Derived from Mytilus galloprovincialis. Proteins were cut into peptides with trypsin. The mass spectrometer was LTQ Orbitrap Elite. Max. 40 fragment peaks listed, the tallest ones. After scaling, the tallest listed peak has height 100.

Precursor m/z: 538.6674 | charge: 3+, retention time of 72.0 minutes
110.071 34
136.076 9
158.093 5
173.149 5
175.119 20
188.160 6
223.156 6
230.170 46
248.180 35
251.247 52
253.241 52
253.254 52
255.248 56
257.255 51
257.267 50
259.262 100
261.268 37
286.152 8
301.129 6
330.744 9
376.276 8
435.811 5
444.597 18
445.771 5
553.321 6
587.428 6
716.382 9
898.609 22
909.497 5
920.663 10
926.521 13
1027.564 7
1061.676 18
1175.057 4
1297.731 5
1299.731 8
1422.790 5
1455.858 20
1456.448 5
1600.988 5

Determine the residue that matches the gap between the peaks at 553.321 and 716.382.
Delta = 163.061; match: tyrosine (Y) (residue mass 163.063).

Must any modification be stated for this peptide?
Yes, it has a TMT 6/10/11-plex tag on the N-terminus and a TMT 6/10/11-plex tag on K1.

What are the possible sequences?
(tmt)-K(tmt)TPLYHIQR, near certain, 99%

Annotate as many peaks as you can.
imm. H = 110.071 | imm. Y = 136.076 | y1-NH3 = 158.093 | y1 = 175.119 | tag ion = 230.170 | y2-NH3 = 286.152 | y4 = 553.321 | b1 = 587.428 | y5 = 716.382 | b4 = 898.609 | y7-NH3 = 909.497 | y7 = 926.521 | y8 = 1027.564 | b5 = 1061.676

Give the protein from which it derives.
ZP domain-containing protein (MGAL_10B089244, A0A8B6GJD2), residues 327 to 335; number of other genes with the same peptide: 2.

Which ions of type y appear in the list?
y1, y4, y5, y7 and y8.